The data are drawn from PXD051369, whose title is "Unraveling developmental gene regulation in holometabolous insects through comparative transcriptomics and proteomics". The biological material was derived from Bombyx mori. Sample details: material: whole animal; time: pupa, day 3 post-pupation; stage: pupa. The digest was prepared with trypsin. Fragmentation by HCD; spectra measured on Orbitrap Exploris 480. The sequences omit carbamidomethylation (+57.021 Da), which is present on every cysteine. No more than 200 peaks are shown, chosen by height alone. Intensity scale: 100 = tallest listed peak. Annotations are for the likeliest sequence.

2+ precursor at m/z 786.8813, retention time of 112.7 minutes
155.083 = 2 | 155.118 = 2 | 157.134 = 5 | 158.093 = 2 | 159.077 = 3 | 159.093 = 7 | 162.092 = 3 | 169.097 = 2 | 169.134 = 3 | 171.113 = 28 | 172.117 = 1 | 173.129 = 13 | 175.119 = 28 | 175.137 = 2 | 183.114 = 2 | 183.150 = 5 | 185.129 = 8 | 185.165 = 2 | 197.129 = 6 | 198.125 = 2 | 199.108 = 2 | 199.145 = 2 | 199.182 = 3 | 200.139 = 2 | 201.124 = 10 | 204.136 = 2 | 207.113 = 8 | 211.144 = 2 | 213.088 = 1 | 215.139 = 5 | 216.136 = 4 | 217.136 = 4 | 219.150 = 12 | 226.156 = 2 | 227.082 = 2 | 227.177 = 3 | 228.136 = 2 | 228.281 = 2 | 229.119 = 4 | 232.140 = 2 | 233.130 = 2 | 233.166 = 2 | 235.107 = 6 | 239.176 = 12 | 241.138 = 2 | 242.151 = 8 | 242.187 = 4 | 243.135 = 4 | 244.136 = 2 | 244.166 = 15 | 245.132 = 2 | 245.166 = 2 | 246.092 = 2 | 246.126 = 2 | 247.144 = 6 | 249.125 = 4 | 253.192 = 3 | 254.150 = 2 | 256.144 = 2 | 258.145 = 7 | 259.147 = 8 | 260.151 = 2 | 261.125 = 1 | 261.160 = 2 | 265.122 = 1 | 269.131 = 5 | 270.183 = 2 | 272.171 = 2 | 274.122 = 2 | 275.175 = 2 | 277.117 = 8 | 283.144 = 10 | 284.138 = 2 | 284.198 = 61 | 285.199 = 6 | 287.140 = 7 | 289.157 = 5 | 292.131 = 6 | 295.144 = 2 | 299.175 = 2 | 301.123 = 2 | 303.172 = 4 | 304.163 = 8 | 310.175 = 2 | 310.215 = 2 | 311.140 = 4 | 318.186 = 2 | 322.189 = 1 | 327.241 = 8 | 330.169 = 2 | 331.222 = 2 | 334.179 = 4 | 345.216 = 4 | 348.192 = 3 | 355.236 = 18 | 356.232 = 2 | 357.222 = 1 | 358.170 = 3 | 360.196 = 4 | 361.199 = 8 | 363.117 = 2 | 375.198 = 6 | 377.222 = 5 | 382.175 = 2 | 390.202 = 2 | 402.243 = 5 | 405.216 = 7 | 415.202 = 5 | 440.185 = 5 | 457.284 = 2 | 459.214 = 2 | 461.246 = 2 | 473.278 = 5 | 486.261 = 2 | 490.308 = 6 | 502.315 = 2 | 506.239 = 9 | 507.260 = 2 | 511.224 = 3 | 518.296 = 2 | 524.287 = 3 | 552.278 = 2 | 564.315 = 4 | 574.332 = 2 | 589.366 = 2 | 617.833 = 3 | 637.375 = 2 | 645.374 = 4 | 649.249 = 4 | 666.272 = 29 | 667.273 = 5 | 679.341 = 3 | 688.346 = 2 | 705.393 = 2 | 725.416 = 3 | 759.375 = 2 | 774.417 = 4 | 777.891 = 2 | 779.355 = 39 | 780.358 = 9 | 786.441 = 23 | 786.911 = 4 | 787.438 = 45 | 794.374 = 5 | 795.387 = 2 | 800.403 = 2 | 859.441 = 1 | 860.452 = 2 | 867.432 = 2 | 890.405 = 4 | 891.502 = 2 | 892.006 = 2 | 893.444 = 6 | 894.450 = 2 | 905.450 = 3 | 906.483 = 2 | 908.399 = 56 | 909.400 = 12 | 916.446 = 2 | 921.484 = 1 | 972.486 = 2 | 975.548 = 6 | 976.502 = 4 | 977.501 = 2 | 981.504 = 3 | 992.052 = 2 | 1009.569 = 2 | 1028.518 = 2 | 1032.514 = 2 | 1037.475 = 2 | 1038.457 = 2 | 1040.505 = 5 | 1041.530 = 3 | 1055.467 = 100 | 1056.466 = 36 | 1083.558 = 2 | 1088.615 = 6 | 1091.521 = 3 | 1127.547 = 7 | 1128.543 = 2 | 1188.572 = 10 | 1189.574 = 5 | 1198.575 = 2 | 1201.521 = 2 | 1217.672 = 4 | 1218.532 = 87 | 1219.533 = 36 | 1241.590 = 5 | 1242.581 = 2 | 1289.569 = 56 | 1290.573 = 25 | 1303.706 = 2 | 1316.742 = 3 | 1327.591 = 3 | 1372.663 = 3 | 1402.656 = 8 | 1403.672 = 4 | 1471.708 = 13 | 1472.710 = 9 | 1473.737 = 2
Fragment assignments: 175.119 [y1+ +R] | 304.163 [y2+ +E] | 375.198 [y3+ +A] | 506.239 [y4+ +M] | 666.272 [y5+ +C] | 779.355 [y6+ +I] | 908.399 [y7+ +E] | 1055.467 [y8+ +F] | 1218.532 [y9+ +Y] | 1289.569 [y10+ +A] | 1402.656 [y11+ +L] | 171.113 [b2+ +GL] | 284.198 [b3+ +L] | 355.236 [b4+ +A] | 518.296 [b5+ +Y] | 1198.575 [b10+] | 158.093 [y1-NH3+] | 287.140 [y2-NH3+] | 358.170 [y3-NH3+] | 649.249 [y5-NH3+] | 327.241 [a4+] | 490.308 [a5+] | 157.134 [internal LA-CO] | 185.129 [internal LA] | 199.182 [internal LL-CO] | 207.113 [internal AY-CO] | 215.139 [internal EI-CO] | 227.177 [internal LL] | 235.107 [internal AY] | 243.135 [internal EI] | 246.126 [internal IC-CO] | 249.125 [internal FE-CO] | 274.122 [internal IC] | 277.117 [internal FE] | 283.144 [internal YF-CO] | 311.140 [internal YF] | 348.192 [internal LAY] | 363.117 [internal CMA] | 382.175 [internal AYF] | 390.202 [internal FEI] | 440.185 [internal YFE] | 511.224 [internal AYFE] | 172.117 [b2+ M+1] | 285.199 [b3+ M+1] | 667.273 [y5+ M+1] | 780.358 [y6+ M+1] | 909.400 [y7+ M+1] | 1056.466 [y8+ M+1] | 1219.533 [y9+ M+1] | 1290.573 [y10+ M+1]
Putative IDs:
1. GLLAYFEICMAER (99%)
Molecular formula: C70H109N17O20S2
Calculated mass: 1571.7476 Da
Precursor error: +0.3 ppm
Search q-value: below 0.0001
Organism: Bombyx mori
Neutral mass: 1571.748 Da
Residues the ladder does not order: G1-L2